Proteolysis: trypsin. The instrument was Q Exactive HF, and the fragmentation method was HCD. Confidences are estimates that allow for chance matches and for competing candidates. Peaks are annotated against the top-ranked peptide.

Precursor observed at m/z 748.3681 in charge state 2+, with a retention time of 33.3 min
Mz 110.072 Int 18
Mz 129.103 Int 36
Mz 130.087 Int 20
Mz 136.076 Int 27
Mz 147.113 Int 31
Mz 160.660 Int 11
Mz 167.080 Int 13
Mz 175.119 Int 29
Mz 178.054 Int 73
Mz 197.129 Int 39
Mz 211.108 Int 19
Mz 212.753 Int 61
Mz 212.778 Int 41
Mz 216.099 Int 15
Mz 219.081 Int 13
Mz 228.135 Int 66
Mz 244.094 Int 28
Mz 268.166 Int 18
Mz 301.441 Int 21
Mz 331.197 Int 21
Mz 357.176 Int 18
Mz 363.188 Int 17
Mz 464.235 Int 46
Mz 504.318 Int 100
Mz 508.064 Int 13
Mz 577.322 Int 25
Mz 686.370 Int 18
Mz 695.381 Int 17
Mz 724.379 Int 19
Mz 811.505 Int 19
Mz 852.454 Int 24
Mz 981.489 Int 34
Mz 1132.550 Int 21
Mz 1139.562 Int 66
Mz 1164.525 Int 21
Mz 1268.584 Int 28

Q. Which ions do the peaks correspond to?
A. 147.113 (y1), 363.188 (y3), 464.235 (y4), 577.322 (y5), 724.379 (y6), 852.454 (y7), 981.489 (y8), 1139.562 (y10), 228.135 (b2), 357.176 (b3), 129.103 (y1-H2O), 130.087 (y1-NH3), 211.108 (b2-NH3)

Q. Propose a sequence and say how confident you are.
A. INEGTEQFITSEK
Probability: 99%

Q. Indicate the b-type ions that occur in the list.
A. b2 and b3.